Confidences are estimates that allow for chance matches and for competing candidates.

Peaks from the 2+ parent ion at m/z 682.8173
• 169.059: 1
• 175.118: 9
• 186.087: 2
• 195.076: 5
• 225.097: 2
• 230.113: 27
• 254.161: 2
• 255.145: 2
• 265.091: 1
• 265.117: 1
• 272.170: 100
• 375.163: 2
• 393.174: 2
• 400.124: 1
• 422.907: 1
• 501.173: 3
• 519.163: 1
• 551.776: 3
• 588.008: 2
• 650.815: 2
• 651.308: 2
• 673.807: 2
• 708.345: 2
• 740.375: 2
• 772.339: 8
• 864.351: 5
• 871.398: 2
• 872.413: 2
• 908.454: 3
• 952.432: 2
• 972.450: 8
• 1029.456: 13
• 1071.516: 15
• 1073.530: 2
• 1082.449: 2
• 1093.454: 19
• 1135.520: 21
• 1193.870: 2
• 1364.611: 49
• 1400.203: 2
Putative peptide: TQYTVTM(ox)HDPR
ID confidence: 99%
Monoisotopic mass: 1363.6190 Da
Explained intensity: 88%
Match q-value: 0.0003
Protein's organism: Homo sapiens
Observed mass: 1363.620 Da
Explained peaks:
- 272.170: y2
- 1364.611: precursor
- 230.113: b2
- 1135.520: y9
- 1093.454: b9
- 1071.516: y9-CH4SO
- 1029.456: b9-CH4SO
- 175.118: y1
- 772.339: y6
- 972.450: y8
- 908.454: y8-CH4SO
- 501.173: internal TM(ox)HD
- 673.807: precursor-H2O++
- 254.161: y2-H2O
- 393.174: b3
- 650.815: precursor-CH4SO++
- 871.398: y7
- 255.145: y2-NH3
- 375.163: b3-H2O
- 400.124: internal M(ox)HD
- 265.117: internal YT

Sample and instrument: The specimen is from Homo sapiens. Sample conditions: strain: LS174T; material: colon epithelial cell line. Proteins were proteolysed with trypsin. Mass spectrometer used: Q Exactive. The peak lists were processed by MaxQuant, which moves fragments of known charge to their 1+ m/z.